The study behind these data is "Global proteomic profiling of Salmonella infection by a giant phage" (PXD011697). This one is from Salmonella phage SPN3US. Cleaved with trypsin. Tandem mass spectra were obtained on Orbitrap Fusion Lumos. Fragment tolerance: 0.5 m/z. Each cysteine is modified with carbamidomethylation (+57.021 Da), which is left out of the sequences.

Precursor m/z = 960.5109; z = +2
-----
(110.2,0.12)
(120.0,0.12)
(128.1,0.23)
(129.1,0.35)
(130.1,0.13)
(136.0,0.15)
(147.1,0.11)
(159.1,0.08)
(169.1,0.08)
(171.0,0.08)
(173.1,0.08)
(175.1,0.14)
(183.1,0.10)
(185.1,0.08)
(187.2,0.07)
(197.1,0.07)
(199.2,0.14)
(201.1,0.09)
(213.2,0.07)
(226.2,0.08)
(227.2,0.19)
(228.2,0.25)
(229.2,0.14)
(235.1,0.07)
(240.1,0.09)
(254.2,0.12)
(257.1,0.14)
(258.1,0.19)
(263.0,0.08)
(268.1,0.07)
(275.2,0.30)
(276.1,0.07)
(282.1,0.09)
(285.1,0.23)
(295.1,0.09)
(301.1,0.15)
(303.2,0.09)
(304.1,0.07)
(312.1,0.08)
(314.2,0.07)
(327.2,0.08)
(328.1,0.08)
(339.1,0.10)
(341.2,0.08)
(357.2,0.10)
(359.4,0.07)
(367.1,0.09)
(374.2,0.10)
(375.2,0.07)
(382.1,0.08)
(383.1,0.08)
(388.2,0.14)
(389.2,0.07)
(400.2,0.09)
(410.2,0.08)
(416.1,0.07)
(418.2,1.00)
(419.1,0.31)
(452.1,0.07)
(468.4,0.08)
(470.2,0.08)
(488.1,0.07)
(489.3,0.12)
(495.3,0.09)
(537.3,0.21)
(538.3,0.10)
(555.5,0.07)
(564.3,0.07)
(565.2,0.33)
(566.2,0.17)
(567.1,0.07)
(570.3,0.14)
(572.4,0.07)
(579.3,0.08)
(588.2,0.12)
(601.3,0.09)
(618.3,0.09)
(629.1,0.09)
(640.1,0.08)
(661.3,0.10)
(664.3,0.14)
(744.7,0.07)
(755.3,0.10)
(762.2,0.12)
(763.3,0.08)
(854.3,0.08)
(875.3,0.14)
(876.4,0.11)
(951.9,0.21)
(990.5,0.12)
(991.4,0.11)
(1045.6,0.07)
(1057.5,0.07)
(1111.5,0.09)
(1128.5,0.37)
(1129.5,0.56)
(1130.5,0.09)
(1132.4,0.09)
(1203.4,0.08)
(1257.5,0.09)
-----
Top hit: [Acetyl]-IFDFVKPGVITGDDVQK
How sure: fairly confident
Modified residues: acetylation on the N-terminus; Molecular formula: C89H138N20O27; Monoisotopic mass: 1919.0040 Da; Cleavages seen: 11 of 16; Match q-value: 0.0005
Peak assignments: Imm-F 120.0, a1 128.1, y1-H2O 129.1, y1 147.1, y2-H2O 257.1, y2-NH3 258.1, y2 or a2 275.2, b2-H2O 285.1, b2 303.2, y3-NH3 357.2, y3 374.2, b3-H2O 400.2, b3 418.2, b3 isotope 419.1, y4 489.3, a4 537.3, b4 565.2, y6 661.3, b5 664.3, y7 762.2, y8 875.3, b9 1045.6, y11-NH3 1111.5, y11 1128.5